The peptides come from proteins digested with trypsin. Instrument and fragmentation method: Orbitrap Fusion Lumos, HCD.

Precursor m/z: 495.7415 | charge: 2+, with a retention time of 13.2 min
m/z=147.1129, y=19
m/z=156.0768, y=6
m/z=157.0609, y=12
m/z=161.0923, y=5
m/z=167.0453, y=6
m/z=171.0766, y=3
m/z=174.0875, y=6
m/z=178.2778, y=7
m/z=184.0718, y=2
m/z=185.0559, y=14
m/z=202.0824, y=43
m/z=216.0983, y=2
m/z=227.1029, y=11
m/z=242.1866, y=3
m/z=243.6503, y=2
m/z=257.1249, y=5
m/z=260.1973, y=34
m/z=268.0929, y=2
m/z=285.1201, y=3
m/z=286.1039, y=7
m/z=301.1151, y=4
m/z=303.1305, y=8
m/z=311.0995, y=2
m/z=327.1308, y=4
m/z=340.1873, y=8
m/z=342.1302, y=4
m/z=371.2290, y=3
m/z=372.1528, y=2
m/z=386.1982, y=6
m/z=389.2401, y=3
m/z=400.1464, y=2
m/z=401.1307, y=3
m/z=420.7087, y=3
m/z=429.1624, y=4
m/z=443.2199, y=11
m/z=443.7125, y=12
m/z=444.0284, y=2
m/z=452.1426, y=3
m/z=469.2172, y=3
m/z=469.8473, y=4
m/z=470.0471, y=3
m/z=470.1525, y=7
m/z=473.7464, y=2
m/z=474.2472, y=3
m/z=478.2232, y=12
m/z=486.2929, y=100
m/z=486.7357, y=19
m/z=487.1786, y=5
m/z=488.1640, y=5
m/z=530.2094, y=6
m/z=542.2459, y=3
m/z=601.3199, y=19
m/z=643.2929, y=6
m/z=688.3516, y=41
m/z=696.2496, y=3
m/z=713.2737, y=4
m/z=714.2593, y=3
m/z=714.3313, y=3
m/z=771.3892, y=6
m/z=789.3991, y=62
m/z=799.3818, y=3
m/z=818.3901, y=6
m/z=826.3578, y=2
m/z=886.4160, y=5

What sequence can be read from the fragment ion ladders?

The precursor ion at m/z 495.7415 carries charge 2+, so its neutral mass is 989.468 Da.

Beginning at water plus a proton (19.018), read the y ions from the C-terminus:
y1 147.1129: +128.0951 = K
y2 260.1973: +113.0844 = L/I
y3 389.2401: +129.0428 = E
y4 486.2929: +97.0528 = P
y5 601.3199: +115.0270 = D
y6 688.3516: +87.0317 = S
y7 789.3991: +101.0475 = T
From the end of the y ladder to the whole peptide (MH+): 201.08 = tentatively N + S, order unknown

b-ion series, N-terminus onward, starting at 1.007 (a proton):
b2 202.0824: +201.0751 = tentatively N + S, order unknown
b3 303.1305: +101.0481 = T

Reading, N- to C-terminus: <201.0751>TSDPELK (unresolved stretches are given as masses). Mass does not tell L from I, so L stands for either.

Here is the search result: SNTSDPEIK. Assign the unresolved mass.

- SN: calculated 201.075, observed 201.0751
Total: 989.467 Da calculated, 989.468 Da from the precursor.

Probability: 99%
What each peak is: {"486.2929": "y(4)", "789.3991": "y(7)", "202.0824": "b(2)", "688.3516": "y(6)", "260.1973": "y(2)", "601.3199": "y(5)", "486.7357": "parent-H2O++", "147.1129": "y(1)", "185.0559": "b(2)-NH3", "443.7125": "y(8)-NH3++", "227.1029": "PE internal", "443.2199": "y(8)-H2O++", "340.1873": "PEI internal", "303.1305": "b(3)", "286.1039": "b(3)-NH3", "174.0875": "a(2)", "771.3892": "y(7)-H2O", "386.1982": "y(7)-H2O++", "886.4160": "y(8)-NH3", "487.1786": "b(5)-H2O", "488.1640": "b(5)-NH3", "342.1302": "DPE internal", "429.1624": "SDPE internal", "713.2737": "b(7)-H2O", "714.2593": "b(7)-NH3", "371.2290": "y(3)-H2O", "389.2401": "y(3)", "242.1866": "y(2)-H2O", "285.1201": "b(3)-H2O", "184.0718": "b(2)-H2O", "826.3578": "b(8)-H2O", "243.6503": "y(4)++", "216.0983": "NT internal", "372.1528": "b(4)-H2O"}